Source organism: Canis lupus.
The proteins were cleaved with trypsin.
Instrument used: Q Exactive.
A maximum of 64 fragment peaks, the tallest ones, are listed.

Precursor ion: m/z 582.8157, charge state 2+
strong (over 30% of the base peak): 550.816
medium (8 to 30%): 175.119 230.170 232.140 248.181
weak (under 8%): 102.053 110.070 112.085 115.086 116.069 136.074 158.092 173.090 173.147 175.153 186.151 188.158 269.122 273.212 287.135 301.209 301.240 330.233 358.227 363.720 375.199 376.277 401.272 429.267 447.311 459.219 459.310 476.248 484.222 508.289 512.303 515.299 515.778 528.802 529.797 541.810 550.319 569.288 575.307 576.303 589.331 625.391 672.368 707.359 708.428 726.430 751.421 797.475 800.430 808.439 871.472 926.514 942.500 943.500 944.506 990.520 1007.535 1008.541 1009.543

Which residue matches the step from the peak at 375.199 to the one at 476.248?
The interval measures 101.049 and matches threonine (T), residue mass 101.048.

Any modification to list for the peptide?
Affirmative: a TMT 6/10/11-plex tag on the N-terminus and oxidation on M3.

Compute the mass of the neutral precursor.
Neutral mass = 2 × (m/z − 1.00728) = 1163.617 Da.

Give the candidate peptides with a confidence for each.
[TMT6plex]-AQM[Oxidation]LTAER
Assignment confidence: very high

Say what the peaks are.
m/z 175.119: y1+
m/z 375.199: y3+
m/z 476.248: y4+
m/z 589.331: y5+
m/z 301.209: b1+
m/z 429.267: b2+
m/z 576.303: b3+
m/z 990.520: b7+
m/z 158.092: y1-NH3+
m/z 287.135: y2-NH3+
m/z 459.219: y4-NH3+
m/z 672.368: y6-CH4SO+
m/z 800.430: y7-CH4SO+
m/z 512.303: b3-CH4SO+
m/z 625.391: b4-CH4SO+
m/z 797.475: b6-CH4SO+
m/z 926.514: b7-CH4SO+
m/z 273.212: a1+
m/z 401.272: a2+
m/z 550.816: precursor-CH4SO++
m/z 230.170: intact tag